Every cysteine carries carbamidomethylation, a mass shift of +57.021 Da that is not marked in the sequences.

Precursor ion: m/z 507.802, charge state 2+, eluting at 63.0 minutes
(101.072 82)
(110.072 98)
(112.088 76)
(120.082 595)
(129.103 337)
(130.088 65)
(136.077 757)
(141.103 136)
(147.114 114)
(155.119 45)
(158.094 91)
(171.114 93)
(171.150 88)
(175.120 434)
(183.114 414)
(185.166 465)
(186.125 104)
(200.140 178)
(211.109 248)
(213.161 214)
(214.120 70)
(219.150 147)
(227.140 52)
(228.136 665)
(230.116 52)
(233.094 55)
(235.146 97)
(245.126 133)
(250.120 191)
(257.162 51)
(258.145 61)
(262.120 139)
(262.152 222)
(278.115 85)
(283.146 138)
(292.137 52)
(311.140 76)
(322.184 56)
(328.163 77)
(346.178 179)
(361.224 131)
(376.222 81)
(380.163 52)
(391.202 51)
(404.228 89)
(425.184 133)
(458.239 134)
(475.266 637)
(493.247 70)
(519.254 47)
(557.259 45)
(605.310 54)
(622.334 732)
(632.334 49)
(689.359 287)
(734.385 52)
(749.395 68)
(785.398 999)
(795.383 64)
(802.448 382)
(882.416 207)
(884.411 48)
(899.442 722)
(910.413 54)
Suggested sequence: IVIGLDQTR - almost certain
Molecular formula: C44H79N13O14
Calculated mass: 1013.5869 Da
Bond coverage: 6 of 8
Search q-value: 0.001
Protein match: Uncharacterized protein (TCA17, A0A1D8PMJ9)
Location: 139-147
Observed mass: 1013.589 Da
Order not fixed by the main ion series: I1-V2, Q7-T8
Peak labels:
- 101.072: Imm-Q
- 112.088: Imm-R-NH3
- 158.094: y1-NH3
- 175.120: y1
- 185.166: a2
- 213.161: b2
- 404.228: y3
- 519.254: y4
- 632.334: y5
- 689.359: y6
- 802.448: y7
Likely interfering peptide: INYFNVSR (2+, m/z 506.77): b2 228.136, y2 262.152, y3 361.224, b3 391.202, y4 475.266, y5 622.334, y6 785.398, y7 899.442

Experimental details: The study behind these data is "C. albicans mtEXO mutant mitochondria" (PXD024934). In terms of species, the sample is from Candida albicans. The proteins were cleaved with trypsin. Instrument used: LTQ Orbitrap Elite. Fragmentation used: HCD.